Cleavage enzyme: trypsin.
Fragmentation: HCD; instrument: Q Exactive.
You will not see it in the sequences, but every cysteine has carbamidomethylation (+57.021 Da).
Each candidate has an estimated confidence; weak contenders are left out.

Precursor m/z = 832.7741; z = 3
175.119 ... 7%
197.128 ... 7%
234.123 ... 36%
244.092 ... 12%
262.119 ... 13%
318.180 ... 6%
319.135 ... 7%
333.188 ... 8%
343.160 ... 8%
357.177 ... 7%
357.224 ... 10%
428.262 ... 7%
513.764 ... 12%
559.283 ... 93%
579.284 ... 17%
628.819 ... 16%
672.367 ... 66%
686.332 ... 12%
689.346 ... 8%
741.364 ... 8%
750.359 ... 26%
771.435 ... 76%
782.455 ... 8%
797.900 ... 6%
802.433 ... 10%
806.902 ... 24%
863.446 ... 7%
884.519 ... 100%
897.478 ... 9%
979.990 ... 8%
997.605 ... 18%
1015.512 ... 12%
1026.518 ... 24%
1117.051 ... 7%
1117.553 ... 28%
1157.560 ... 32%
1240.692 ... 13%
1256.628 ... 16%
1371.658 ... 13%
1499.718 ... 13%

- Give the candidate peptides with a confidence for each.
  SIRPQSIDEMVDQILVLPEGTR
ID confidence: confident, 99%

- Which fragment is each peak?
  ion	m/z
y1	175.119
internal-DQ	244.092
y3	333.188
internal-VDQ	343.160
internal-DQI	357.177
b3	357.224
b9 2+	513.764
y5	559.283
b10 2+	579.284
b11 2+	628.819
y6	672.367
b12 2+	686.332
b13 2+	750.359
y7	771.435
b7	782.455
b14-H2O 2+	797.900
b14 2+	806.902
b15 2+	863.446
y8	884.519
b8	897.478
y9	997.605
b9	1026.518
b10	1157.560
y11	1240.692
b11	1256.628
b12	1371.658
b13	1499.718

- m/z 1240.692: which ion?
  Ion: y11. m/z: 1240.692. Corresponds to the last 11 residues (DQILVLPEGTR), charge 1+.

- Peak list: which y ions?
  y1, y3, y5, y6, y7, y8, y9 and y11.

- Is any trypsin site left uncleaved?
  None were missed.

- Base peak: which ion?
  At m/z 884.519 the ion is y8, which denotes the last 8 residues (LVLPEGTR), charge 1+.